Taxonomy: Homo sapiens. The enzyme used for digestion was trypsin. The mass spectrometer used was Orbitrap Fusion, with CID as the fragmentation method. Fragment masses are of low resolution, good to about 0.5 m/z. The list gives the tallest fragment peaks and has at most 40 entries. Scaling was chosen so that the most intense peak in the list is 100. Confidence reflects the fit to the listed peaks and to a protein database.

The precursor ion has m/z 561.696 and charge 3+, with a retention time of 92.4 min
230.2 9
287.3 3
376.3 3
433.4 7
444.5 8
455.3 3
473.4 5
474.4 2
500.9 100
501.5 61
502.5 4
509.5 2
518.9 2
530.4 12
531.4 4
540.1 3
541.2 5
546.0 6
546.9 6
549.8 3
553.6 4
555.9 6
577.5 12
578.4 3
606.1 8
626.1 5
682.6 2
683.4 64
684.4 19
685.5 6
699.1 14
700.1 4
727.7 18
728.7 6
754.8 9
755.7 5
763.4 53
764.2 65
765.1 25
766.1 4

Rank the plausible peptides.
[TMT6plex]-GPALDIK[TMT6plex]GPK[TMT6plex]
Confidence in the match: confident

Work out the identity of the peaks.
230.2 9 ?
287.3 3 b1
376.3 3 y1
433.4 7 ?
444.5 8 y4++
455.3 3 b3
473.4 5 y2
474.4 2 ?
500.9 100 y5++
501.5 61 ?
502.5 4 ?
509.5 2 ?
518.9 2 ?
530.4 12 y3
531.4 4 y3 M+1
540.1 3 ?
541.2 5 ?
546.0 6 ?
546.9 6 ?
549.8 3 ?
553.6 4 ?
555.9 6 ?
577.5 12 b7++
578.4 3 ?
606.1 8 b8++ or y7-H2O++
626.1 5 ?
682.6 2 ?
683.4 64 b5
684.4 19 b5 M+1
685.5 6 ?
699.1 14 y9++
700.1 4 ?
727.7 18 ?
728.7 6 ?
754.8 9 ?
755.7 5 ?
763.4 53 ?
764.2 65 ?
765.1 25 ?
766.1 4 ?

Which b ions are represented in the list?
b1, b3, b5 and b7.

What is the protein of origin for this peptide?
Neuroblast differentiation-associated protein AHNAK (AHNAK, Q09666), residues 3250 to 3259.

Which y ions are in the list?
y1, y2, y3, y4, y5 and y9.

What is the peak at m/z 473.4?
The ion at m/z 473.4 is y2, corresponding to the last 2 residues (PK), charge 1+.